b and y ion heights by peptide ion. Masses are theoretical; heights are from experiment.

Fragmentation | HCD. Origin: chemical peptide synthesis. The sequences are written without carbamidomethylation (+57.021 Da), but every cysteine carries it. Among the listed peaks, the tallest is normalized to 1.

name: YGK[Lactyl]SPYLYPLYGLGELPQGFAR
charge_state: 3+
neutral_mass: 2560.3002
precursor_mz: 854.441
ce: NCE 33
data:
  175.119: 0.69  # y1
  221.092: 0.12  # b2
  338.182: 0.13  # y6++
  450.246: 0.13  # y4
  654.341: 0.14  # y12++
  675.357: 1.00  # y6
  788.441: 0.33  # y7
  917.484: 0.12  # y8
  974.505: 0.68  # y9
  1044.504: 0.29  # b8
  1144.611: 0.34  # y11
  1307.674: 0.29  # y12

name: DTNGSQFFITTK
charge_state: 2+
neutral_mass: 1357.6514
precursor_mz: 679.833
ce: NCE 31
data:
  147.113: 0.55  # y1
  217.082: 0.42  # b2
  248.160: 0.37  # y2
  331.125: 0.05  # b3
  349.208: 1.00  # y3
  388.146: 0.12  # b4
  442.747: 0.03  # y7++
  462.292: 0.39  # y4
  486.263: 0.05  # y8++
  571.796: 0.04  # y10++
  603.237: 0.03  # b6
  609.361: 0.39  # y5
  622.320: 0.01  # y11++
  750.305: 0.03  # b7
  756.429: 0.47  # y6
  884.488: 0.22  # y7
  897.374: 0.03  # b8
  971.520: 0.24  # y8
  1028.541: 0.30  # y9
  1142.584: 0.08  # y10
  1212.553: 0.01  # b11

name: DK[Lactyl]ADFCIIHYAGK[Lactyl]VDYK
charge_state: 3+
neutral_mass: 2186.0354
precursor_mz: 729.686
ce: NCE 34
data:
  147.113: 0.40  # y1
  310.176: 1.00  # y2
  316.150: 0.87  # b2
  387.187: 0.32  # b3
  391.208: 0.03  # y6++
  425.203: 0.30  # y3
  502.214: 0.05  # b4
  524.271: 0.20  # y4
  576.788: 0.20  # y9++
  633.330: 0.10  # y10++
  724.388: 0.08  # y5
  781.409: 0.29  # y6
  852.446: 0.49  # y7
  1015.509: 0.73  # y8
  1020.972: 0.06  # b16++
  1152.568: 0.89  # y9
  1265.652: 0.50  # y10
  1378.737: 0.10  # y11
  1406.641: 0.05  # b11

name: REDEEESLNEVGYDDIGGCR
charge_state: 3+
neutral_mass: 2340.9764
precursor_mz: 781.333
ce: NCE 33
data:
  175.119: 0.08  # y1
  286.151: 0.01  # b2
  330.135: 0.01  # b5++
  335.150: 0.01  # y2
  392.171: 0.05  # y3
  394.656: 0.01  # b6++
  401.178: 0.06  # b3
  438.173: 0.04  # b7++
  449.193: 0.27  # y4
  530.221: 0.06  # b4
  551.736: 0.01  # b9++
  562.277: 0.31  # y5
  616.257: 0.24  # b10++
  659.263: 0.09  # b5
  677.304: 0.22  # y6
  788.306: 0.24  # b6
  792.331: 0.28  # y7
  875.338: 0.32  # b7
  955.394: 0.19  # y8
  971.410: 0.02  # y17++
  988.422: 0.33  # b8
  1012.415: 1.00  # y9
  1084.440: 0.02  # b19++
  1102.465: 0.19  # b9
  1111.484: 0.23  # y10
  1231.507: 0.39  # b10
  1240.526: 0.05  # y11
  1330.576: 0.05  # b11
  1354.569: 0.06  # y12
  1387.597: 0.06  # b12
  1780.714: 0.01  # b15

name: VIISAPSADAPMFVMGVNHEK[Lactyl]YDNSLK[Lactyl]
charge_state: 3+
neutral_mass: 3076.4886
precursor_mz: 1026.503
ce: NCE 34
data:
  110.071: 0.02  # y1++
  213.160: 1.00  # b2
  326.244: 0.12  # b3
  413.276: 0.12  # b4
  484.313: 0.06  # b5
  962.959: 0.04  # y15++
  1011.499: 0.04  # y7
  1077.006: 0.17  # y17++
  1112.524: 0.07  # y18++
  1140.542: 0.06  # y8
  1170.038: 0.07  # y19++
  1205.556: 0.13  # y20++
  1249.072: 0.05  # y21++
  1277.601: 0.05  # y9
  1297.599: 0.25  # y22++
  1376.633: 0.03  # y24++
  1391.644: 0.11  # y10
  1547.734: 0.09  # y12
  1678.774: 0.06  # y13
  1777.843: 0.05  # y14
  1924.911: 0.03  # y15

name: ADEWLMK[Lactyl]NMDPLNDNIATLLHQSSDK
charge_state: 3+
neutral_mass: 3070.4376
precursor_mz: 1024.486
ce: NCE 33
data:
  147.113: 0.11  # y1
  187.071: 0.40  # b2
  262.140: 0.06  # y2
  316.114: 0.59  # b3
  349.172: 0.10  # y3
  351.164: 0.03  # y6++
  407.706: 0.02  # y7++
  436.204: 0.33  # y4
  464.248: 0.02  # y8++
  502.193: 0.49  # b4
  514.772: 0.05  # y9++
  550.291: 0.08  # y10++
  564.262: 0.28  # y5
  615.277: 0.46  # b5
  663.854: 0.04  # y12++
  701.321: 0.78  # y6
  721.368: 0.05  # y13++
  746.318: 0.16  # b6
  778.389: 0.11  # y14++
  814.405: 0.53  # y7
  834.931: 0.02  # y15++
  883.458: 0.71  # y16++
  927.489: 0.34  # y8
  940.971: 0.12  # y17++
  946.434: 0.13  # b7
  1006.491: 0.10  # y18++
  1028.537: 0.54  # y9
  1060.477: 0.03  # b8
  1063.513: 0.15  # y19++
  1099.574: 1.00  # y10
  1163.571: 0.15  # y20++
  1191.517: 0.04  # b9
  1212.658: 0.18  # y11
  1229.091: 0.11  # y21++
  1285.633: 0.04  # y22++
  1306.544: 0.02  # b10
  1326.701: 0.25  # y12
  1441.728: 0.20  # y13
  1555.771: 0.25  # y14
  1668.855: 0.05  # y15
  1765.908: 0.38  # y16
  1880.935: 0.05  # y17

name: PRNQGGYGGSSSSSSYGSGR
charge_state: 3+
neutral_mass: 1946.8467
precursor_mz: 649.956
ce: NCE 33
data:
  175.119: 0.22  # y1
  232.140: 0.07  # y2
  254.161: 0.07  # b2
  319.172: 0.12  # y3
  376.194: 0.71  # y4
  539.257: 0.67  # y5
  626.289: 0.72  # y6
  713.321: 0.91  # y7
  800.353: 1.00  # y8
  887.375: 0.75  # b19++
  887.385: 0.75  # y9
  974.417: 0.43  # y10
  1061.449: 0.18  # y11
  1118.471: 0.11  # y12
  1175.492: 0.19  # y13

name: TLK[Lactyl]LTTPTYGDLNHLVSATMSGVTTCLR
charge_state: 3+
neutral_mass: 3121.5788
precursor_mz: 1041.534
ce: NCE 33
data:
  175.119: 0.36  # y1
  215.139: 0.13  # b2
  288.203: 0.05  # y2
  415.255: 1.00  # b3
  528.339: 0.11  # b4
  629.387: 0.05  # b5
  632.327: 0.55  # b11++
  806.419: 0.08  # y7
  1196.576: 0.04  # y11
  1287.660: 0.04  # b24++
  1298.131: 0.02  # y24++

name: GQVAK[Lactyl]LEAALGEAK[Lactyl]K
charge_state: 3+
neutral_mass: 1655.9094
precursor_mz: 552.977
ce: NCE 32
data:
  147.113: 0.12  # y1
  186.087: 0.37  # b2
  285.156: 0.13  # b3
  335.200: 0.03  # b6++
  347.229: 0.23  # y2
  356.193: 0.09  # b4
  359.211: 0.59  # y6++
  399.721: 0.02  # b7++
  418.266: 0.16  # y3
  435.240: 0.11  # b8++
  470.759: 0.02  # b9++
  547.309: 0.09  # y4
  556.309: 0.05  # b5
  604.330: 1.00  # y5
  669.393: 0.06  # b6
  717.414: 0.30  # y6
  788.451: 0.12  # y7
  798.436: 0.12  # b7
  859.488: 0.16  # y8
  869.473: 0.04  # b8
  940.510: 0.15  # b9
  988.531: 0.10  # y9
  1053.594: 0.02  # b10
  1101.615: 0.01  # y10

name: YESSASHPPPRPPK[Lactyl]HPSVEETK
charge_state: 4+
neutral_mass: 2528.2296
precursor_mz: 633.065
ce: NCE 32
data:
  147.113: 0.12  # y1
  248.160: 0.30  # y2
  293.113: 0.35  # b2
  303.161: 0.03  # y5++
  377.203: 0.05  # y3
  380.145: 0.01  # b3
  381.656: 0.02  # b7++
  395.203: 0.10  # y7++
  506.246: 0.03  # y4
  589.984: 0.27  # y15+++
  605.314: 0.06  # y5
  688.360: 0.03  # y18+++
  692.346: 0.10  # y6
  717.371: 0.05  # y19+++
  746.382: 0.91  # y20+++
  762.305: 0.01  # b7
  787.420: 0.06  # y13++
  789.396: 0.28  # y21+++
  789.399: 0.28  # y7
  835.947: 0.10  # y14++
  870.926: 0.09  # b15++
  884.473: 1.00  # y15++
  919.453: 0.02  # b16++
  926.458: 0.03  # y8
  953.003: 0.05  # y16++
  1126.574: 0.02  # y9
  1141.545: 0.03  # b20++

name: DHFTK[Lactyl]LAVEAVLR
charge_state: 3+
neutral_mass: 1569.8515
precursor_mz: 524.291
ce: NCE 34
data:
  175.119: 0.26  # y1
  194.139: 0.02  # y3++
  253.093: 0.20  # b2
  288.203: 0.14  # y2
  343.713: 0.02  # y6++
  351.166: 0.15  # b5++
  387.271: 0.14  # y3
  400.162: 0.19  # b3
  407.708: 0.05  # b6++
  443.227: 0.04  # b7++
  458.309: 0.63  # y4
  501.209: 0.15  # b4
  587.351: 1.00  # y5
  686.420: 0.67  # y6
  701.325: 0.59  # b5
  757.457: 0.40  # y7
  814.409: 0.42  # b6
  870.541: 0.05  # y8
  885.446: 0.33  # b7
  984.515: 0.03  # b8

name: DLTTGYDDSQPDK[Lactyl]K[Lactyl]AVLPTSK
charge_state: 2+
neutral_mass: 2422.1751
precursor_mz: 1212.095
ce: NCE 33
data:
  147.113: 0.12  # y1
  229.118: 0.12  # b2
  234.145: 0.16  # y2
  330.166: 0.06  # b3
  335.193: 0.04  # y3
  432.245: 1.00  # y4
  545.329: 0.41  # y5
  644.398: 0.05  # y6
  715.435: 0.17  # y7
  1115.667: 0.05  # y9
  1327.747: 0.22  # y11